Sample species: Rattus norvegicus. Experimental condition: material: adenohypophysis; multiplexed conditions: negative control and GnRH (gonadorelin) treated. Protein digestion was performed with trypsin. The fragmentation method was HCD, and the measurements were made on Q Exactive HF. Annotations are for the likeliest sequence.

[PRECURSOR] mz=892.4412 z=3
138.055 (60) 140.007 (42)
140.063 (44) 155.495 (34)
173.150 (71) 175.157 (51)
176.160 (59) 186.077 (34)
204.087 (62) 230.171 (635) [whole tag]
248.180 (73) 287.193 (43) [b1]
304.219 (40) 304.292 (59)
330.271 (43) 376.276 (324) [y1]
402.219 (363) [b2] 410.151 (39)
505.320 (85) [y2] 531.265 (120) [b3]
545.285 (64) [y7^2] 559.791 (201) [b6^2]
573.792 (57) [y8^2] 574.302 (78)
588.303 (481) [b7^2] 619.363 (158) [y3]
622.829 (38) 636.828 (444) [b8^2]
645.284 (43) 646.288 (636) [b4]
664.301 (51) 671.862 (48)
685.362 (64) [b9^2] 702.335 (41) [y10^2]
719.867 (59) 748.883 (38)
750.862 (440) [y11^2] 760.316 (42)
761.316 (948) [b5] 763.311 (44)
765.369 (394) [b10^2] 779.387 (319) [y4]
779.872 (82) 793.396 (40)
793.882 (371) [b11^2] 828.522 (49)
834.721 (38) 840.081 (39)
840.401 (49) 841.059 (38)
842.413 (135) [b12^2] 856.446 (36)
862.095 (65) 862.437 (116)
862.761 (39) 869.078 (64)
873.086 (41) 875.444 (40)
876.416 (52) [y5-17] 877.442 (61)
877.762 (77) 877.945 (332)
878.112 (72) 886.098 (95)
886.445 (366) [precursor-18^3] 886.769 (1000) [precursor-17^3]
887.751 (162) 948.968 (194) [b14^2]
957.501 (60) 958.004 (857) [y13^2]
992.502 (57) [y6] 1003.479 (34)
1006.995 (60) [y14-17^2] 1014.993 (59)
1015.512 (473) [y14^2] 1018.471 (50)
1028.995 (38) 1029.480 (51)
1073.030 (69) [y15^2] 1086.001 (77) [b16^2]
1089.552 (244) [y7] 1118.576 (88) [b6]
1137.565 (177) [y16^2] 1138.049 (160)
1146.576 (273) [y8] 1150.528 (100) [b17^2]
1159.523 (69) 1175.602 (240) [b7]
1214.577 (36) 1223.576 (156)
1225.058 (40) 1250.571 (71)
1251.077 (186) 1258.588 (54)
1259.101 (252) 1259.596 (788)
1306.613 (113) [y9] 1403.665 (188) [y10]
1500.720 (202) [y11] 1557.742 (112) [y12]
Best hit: (+229.16)-GDEDDK(+229.16)GPPC(+57.02)GPVNC(+57.02)NEK(+229.16), 99%
Chemical formula: C102[13C]12H182N27[15N]3O39S2
Calculated monoisotopic mass: 2674.2936 Da
Mass error: +3.1 ppm
Intensity explained: 70%
Source protein: Proteasome activator complex subunit 1 (Psme1, Q63797)
Location: 92-109
Stretches of unproven order: V13-N14